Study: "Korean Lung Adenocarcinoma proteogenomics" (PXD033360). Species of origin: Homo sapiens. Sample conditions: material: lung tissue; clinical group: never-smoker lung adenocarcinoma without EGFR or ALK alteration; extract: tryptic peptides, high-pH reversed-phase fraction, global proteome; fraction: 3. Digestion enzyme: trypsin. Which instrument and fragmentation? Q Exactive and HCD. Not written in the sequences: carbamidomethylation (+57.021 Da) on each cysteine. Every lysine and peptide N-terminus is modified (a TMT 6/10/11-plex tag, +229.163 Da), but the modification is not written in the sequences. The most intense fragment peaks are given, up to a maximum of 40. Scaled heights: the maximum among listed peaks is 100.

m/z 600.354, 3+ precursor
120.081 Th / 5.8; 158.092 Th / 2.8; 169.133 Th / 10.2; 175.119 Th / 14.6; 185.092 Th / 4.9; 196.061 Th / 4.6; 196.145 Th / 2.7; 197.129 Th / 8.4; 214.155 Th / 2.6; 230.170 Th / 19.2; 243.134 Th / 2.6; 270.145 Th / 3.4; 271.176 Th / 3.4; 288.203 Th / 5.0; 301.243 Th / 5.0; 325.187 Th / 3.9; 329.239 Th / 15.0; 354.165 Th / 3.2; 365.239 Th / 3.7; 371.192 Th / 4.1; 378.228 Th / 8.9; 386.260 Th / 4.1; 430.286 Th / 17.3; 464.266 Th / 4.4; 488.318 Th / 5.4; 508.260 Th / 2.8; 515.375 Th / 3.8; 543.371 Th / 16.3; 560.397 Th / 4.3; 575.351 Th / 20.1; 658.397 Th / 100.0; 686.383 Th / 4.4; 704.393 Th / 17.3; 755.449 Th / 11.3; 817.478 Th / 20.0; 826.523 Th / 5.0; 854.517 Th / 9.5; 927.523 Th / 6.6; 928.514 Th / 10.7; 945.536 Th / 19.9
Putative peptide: VTLDPVQLESSLLR
Assignment confidence: 99%
PTMs: only the fixed ones
Calculated monoisotopic mass: 1798.0403 Da
Backbone bonds with an ion: 12 of 13
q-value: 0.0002
Organism: Homo sapiens
Measured neutral mass: 1798.040 Da
Residues whose order the peaks leave open: S11-L12
Peak assignments: 158.092 = y1-NH3 | 169.133 = int PV-CO | 175.119 = y1 | 197.129 = int PV | 230.170 = intact tag | 243.134 = int LE | 271.176 = y2-NH3 | 288.203 = y2 | 301.243 = a1 | 325.187 = int PVQ | 329.239 = b1 | 371.192 = int QLE | 430.286 = b2 | 464.266 = y8-H2O(2+) | 488.318 = y4 | 515.375 = a3 | 543.371 = b3 | 575.351 = y5 | 658.397 = b4 | 686.383 = y6-H2O | 704.393 = y6 | 755.449 = b5 | 817.478 = y7 | 826.523 = a6 | 854.517 = b6 | 927.523 = y8-H2O | 928.514 = y8-NH3 | 945.536 = y8